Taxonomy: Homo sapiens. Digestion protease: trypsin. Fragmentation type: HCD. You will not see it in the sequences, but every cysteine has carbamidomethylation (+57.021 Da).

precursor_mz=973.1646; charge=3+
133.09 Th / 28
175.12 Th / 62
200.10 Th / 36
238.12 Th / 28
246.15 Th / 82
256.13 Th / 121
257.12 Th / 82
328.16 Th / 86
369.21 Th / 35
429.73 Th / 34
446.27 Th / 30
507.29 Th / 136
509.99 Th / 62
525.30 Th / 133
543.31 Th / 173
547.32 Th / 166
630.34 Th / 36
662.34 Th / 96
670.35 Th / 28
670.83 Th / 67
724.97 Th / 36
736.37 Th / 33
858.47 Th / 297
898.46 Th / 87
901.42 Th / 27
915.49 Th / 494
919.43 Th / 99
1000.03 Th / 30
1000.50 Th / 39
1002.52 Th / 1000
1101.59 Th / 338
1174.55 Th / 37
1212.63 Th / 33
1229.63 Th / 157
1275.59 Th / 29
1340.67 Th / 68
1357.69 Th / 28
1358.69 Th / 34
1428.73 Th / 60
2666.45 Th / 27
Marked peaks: y1 at 175.12, y2 at 246.15, y4 at 446.27, y5 at 547.32, y6 at 662.34, y8 at 858.47, y8 2+ at 429.73, y9 at 915.49, y10 at 1002.52, y11 at 1101.59, y12 at 1229.63, y13 at 1357.69, y14 at 1428.73, y20 2+ at 1000.03, b6 at 543.31, b7 at 630.34, b10 at 919.43, b13 at 1174.55, b14 at 1275.59, y9-NH3 at 898.46, y12-NH3 at 1212.63, y13-NH3 at 1340.67, y13-H2O 2+ at 670.35, b3-H2O at 256.13, b4-H2O at 369.21, b6-H2O at 525.30, b10-H2O at 901.42, int(AQ) at 200.10, int(QQ) at 257.12, int(AQQ) at 328.16, y13 13C at 1358.69
Proposed peptide: ATTLGVSSDSPGTTTLAQQVSGPVN[+0.9840]TTVAR
Confidence: almost certain
Close rivals: none
Molecular formula: C121H205N35O48 | Calculated monoisotopic mass: 2916.4676 Da | Mass error: +1.5 ppm | Share of listed intensity explained: 90% | Cleavages seen: 17 of 29 | From protein: Podocalyxin (PODXL, O00592) | Organism: Homo sapiens | Measured neutral mass: 2916.472 Da | Residues whose order the peaks leave open: A1-V6, S8-S10, P11-T13, T15-L16, P23-V24, T27-V28